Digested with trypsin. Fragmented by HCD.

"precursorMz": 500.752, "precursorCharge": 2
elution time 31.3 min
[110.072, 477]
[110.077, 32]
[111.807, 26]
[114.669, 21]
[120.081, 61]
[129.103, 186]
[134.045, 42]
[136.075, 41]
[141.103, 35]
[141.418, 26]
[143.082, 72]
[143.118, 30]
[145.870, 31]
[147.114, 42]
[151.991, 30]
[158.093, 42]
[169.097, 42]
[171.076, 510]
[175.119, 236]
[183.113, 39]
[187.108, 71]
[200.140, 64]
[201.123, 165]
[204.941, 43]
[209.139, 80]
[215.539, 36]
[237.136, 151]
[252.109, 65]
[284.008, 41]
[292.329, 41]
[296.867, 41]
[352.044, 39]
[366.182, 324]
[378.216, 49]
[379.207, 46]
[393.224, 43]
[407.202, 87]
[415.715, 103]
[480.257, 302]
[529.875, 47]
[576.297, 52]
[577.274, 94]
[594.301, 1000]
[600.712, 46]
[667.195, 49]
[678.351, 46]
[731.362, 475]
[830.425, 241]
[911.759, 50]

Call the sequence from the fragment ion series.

The precursor's neutral mass is 999.489 Da, given m/z 500.752 and charge 2+.

y-ion ladder, read starting at the C-terminus, from H2O plus a proton (19.018):
y1 175.119: +156.101 = R
y3 393.224: +218.105 = a gap that may be A + F (this step gives no order)
y4 480.257: +87.033 = S
y5 594.301: +114.044 = N
y6 731.362: +137.061 = H
y7 830.425: +99.063 = V
MH+ exceeds the last y ion by 170.07, corresponding to Q with the terminal +42.01

With a proton (1.007) as the starting point, the b ladder from the N-terminus reads:
b1 171.076: +170.069 = Q with the terminal +42.01
b3 407.202: +236.126 = a gap that may be H + V (this step gives no order)

The steps fix [+42.0106]-QVHNS[218.105 Da]R, where a mass stands for residues that they leave open.

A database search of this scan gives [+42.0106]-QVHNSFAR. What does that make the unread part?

Gap 218.105 -> FA (218.106)
Its calculated mass is 999.489 Da, and the precursor gives 999.489.

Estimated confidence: firm
Identified fragments:
110.072,imm(H)
120.081,imm(F)
143.082,a1
158.093,y1-17
171.076,b1
175.119,y1
209.139,VH-28 internal
237.136,VH internal
252.109,HN internal
366.182,y6^2+
379.207,a3
393.224,y3
407.202,b3
415.715,y7^2+
480.257,y4
577.274,y5-17
594.301,y5
731.362,y6
830.425,y7